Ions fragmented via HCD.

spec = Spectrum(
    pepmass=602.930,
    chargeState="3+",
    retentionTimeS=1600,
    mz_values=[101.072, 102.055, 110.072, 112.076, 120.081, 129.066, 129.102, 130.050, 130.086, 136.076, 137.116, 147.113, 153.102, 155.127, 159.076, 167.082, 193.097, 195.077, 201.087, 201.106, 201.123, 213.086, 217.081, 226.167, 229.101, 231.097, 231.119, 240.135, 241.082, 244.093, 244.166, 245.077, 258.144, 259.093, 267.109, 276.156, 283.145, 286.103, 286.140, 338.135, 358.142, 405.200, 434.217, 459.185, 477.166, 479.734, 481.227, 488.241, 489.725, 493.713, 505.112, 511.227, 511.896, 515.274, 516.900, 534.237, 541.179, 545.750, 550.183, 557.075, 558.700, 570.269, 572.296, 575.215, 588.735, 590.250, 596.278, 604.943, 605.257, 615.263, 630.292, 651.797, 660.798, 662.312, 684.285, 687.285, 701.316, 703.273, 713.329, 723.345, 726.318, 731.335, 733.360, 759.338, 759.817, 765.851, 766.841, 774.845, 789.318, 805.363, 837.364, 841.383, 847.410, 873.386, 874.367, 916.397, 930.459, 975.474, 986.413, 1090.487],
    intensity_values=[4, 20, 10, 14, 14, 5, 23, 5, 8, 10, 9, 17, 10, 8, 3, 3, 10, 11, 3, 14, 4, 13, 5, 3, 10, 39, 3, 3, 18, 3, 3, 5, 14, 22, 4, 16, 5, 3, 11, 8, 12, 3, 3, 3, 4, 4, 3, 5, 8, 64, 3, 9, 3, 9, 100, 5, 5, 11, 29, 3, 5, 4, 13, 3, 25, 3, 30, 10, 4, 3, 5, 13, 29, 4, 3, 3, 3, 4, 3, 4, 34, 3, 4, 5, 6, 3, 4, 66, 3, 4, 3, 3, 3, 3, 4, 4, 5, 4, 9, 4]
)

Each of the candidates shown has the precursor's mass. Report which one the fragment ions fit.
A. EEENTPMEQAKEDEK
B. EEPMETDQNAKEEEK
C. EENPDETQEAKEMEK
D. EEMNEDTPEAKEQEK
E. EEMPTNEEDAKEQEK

Candidate B. Matches among the b and y ions: 5 for A, 15 for B, 4 for C, 4 for D and 6 for E.

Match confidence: almost certain, 99%
Fragment assignments:
y13+++: 516.900
y13++: 774.845
a2+: 231.097
y12++: 726.318
y10++: 596.278
y11++: 660.798
y1-H2O+: 129.102
b2+: 259.093
a1+: 102.055
b2-H2O+: 241.082
y1+: 147.113
y2+: 276.156
y2-H2O+: 258.144
y11-H2O++: 651.797
internal EPM: 358.142
y9++: 545.750
b3-H2O+: 338.135
y1-NH3+: 130.086
y8++: 488.241
y4+: 534.237
y8-NH3++: 479.734
internal METD: 477.166
y9+: 1090.487
y8+: 975.474
y6+: 733.360
imm(Q): 101.072
y13-H2O++: 765.851
y7+: 847.410
y3+: 405.200
internal TDQN: 459.185